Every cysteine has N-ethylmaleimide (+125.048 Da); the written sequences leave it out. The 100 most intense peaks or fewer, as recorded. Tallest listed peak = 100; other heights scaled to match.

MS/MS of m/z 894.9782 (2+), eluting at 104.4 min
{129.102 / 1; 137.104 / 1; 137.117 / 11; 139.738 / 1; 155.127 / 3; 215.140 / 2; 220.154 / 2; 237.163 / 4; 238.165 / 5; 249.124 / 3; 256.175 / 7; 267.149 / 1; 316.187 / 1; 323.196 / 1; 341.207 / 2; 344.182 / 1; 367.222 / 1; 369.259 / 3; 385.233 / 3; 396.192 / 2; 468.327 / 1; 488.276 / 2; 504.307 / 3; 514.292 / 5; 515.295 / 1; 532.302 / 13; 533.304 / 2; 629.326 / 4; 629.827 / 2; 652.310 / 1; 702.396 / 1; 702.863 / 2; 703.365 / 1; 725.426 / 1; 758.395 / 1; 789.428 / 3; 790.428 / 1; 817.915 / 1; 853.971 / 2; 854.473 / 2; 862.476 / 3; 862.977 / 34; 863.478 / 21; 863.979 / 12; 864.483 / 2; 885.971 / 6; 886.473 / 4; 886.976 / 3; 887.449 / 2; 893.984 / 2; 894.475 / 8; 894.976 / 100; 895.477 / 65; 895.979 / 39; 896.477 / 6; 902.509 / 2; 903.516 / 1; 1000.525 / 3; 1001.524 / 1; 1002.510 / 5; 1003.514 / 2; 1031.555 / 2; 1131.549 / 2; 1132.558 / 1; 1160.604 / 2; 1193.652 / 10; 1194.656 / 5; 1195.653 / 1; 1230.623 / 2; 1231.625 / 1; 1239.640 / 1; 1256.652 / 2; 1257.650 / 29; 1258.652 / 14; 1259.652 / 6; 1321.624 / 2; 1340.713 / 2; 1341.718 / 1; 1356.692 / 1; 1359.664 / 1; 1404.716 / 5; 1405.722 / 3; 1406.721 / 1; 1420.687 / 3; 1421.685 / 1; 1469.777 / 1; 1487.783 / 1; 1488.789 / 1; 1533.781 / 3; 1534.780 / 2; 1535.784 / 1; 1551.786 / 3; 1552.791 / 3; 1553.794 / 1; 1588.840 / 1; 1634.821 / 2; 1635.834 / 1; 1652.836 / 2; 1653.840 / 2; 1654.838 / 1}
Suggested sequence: K(+8)TFFPEEISSM(ox)VLTK(+8)
Posterior probability: 99%
Modifications: a heavy SILAC label on K1, oxidation on M11 and a heavy SILAC label on K15
Calculated monoisotopic mass: 1787.9350 Da
Error: +3.8 ppm
Bonds covered: 13 of 14
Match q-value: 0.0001
Source protein: Heat shock 70 kDa protein cognate 4 (Hsc70-4, P11147)
Protein's organism: Drosophila melanogaster
Observed mass: 1787.942 Da
Order not shown by the fragments: S10-M11
Ion assignments: [(894.976, "precursor++"), (895.477, "precursor++ 13C"), (895.979, "precursor++ 13C2"), (862.977, "precursor-CH4SO++"), (1257.650, "y11"), (863.478, "precursor-CH4SO++ 13C"), (1258.652, "y11 13C"), (532.302, "b4"), (863.979, "precursor-CH4SO++ 13C2"), (137.117, "y1-H2O"), (1193.652, "y11-CH4SO"), (256.175, "y2"), (885.971, "precursor-H2O++"), (1259.652, "y11 13C2"), (896.477, "precursor++ 13C3"), (1194.656, "y11-CH4SO 13C"), (1404.716, "y12"), (238.165, "b2"), (514.292, "b4-H2O"), (886.473, "precursor-H2O++ 13C"), (629.326, "y11++"), (1551.786, "y13"), (155.127, "y1"), (504.307, "a4"), (369.259, "y3"), (789.428, "y7"), (1000.525, "b8"), (886.976, "precursor-H2O++ 13C2"), (249.124, "internal-TF"), (385.233, "b3"), (1552.791, "y13 13C"), (1533.781, "b13"), (1420.687, "b12"), (1405.722, "y12 13C"), (533.304, "b4 13C"), (902.509, "y8"), (1652.836, "y14"), (396.192, "internal-TFF"), (1534.780, "b13 13C"), (702.863, "y12++"), (864.483, "precursor-CH4SO++ 13C3"), (215.140, "internal-LT"), (1634.821, "b14"), (1653.840, "y14 13C"), (1031.555, "y9"), (629.827, "y11++ 13C"), (1160.604, "y10"), (1321.624, "b11"), (220.154, "b2-H2O"), (1340.713, "y12-CH4SO"), (1553.794, "y13 13C2"), (1421.685, "b12 13C"), (1487.783, "y13-CH4SO"), (1535.784, "b13 13C2"), (1239.640, "y11-H2O"), (1469.777, "b13-CH4SO"), (817.915, "b14++"), (1341.718, "y12-CH4SO 13C"), (1356.692, "b12-CH4SO"), (758.395, "b6"), (1654.838, "y14 13C2"), (1195.653, "y11-CH4SO 13C2"), (652.310, "b11-H2O++"), (468.327, "y4"), (790.428, "y7 13C"), (1406.721, "y12 13C2"), (1488.789, "y13-CH4SO 13C"), (702.396, "y6"), (367.222, "b3-H2O"), (1588.840, "y14-CH4SO"), (515.295, "b4-H2O 13C"), (703.365, "y12++ 13C"), (725.426, "y7-CH4SO"), (1635.834, "b14 13C"), (903.516, "y8 13C"), (1001.524, "b8 13C")]

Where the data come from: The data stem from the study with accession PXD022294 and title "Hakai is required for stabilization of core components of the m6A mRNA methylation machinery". Sampled organism(s): Drosophila melanogaster. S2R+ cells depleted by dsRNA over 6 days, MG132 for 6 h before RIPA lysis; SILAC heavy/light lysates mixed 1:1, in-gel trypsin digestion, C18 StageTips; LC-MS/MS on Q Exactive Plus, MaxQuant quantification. Conditions of this sample: strain: S2R+; material: cells; silac mix: Hakai knockdown (heavy) vs lacZ control knockdown (light), forward. Digestion protease: trypsin. The fragmentation method was HCD, and the measurements were made on Q Exactive Plus.